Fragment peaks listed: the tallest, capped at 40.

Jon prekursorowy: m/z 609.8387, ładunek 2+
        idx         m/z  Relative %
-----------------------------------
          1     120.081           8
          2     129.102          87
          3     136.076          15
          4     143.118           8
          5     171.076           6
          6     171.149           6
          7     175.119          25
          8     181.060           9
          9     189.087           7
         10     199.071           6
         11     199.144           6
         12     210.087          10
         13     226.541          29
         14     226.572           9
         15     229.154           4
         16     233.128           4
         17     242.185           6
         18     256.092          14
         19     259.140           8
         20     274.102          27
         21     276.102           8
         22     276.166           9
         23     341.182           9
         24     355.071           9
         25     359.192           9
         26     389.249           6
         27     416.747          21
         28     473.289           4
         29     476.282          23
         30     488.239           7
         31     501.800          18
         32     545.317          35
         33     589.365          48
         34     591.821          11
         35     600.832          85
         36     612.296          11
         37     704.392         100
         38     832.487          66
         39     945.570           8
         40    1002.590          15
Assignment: ESGLKDLSITR
Confidence: firm, 99%
Formula: C51H91N15O19; Monoisotopic mass: 1217.6616 Da; Mass error: +1.1 ppm; Backbone bonds with an ion: 10 of 10; Protein: Methionine--tRNA ligase (metG, A0ABX5QQR1); Position in protein: 199-209; Termini: one end was not made by the enzyme
Peak annotations: 175.119 is y1, 189.087 is a2, 199.071 is b2-18, 242.185 is LK internal, 256.092 is b3-18, 259.140 is y2-17, 274.102 is b3, 276.166 is y2, 389.249 is y3, 416.747 is y7^2+, 473.289 is y8^2+, 476.282 is y4, 501.800 is y9^2+, 545.317 is y10^2+, 589.365 is y5, 600.832 is parent-18^2+, 612.296 is b6-18, 704.392 is y6, 832.487 is y7, 945.570 is y8, 1002.590 is y9

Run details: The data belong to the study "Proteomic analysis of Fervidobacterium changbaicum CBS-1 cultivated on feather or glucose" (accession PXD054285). The sample material stems from Fervidobacterium changbaicum. Digest: trypsin. Analysis was carried out on Orbitrap Exploris 480.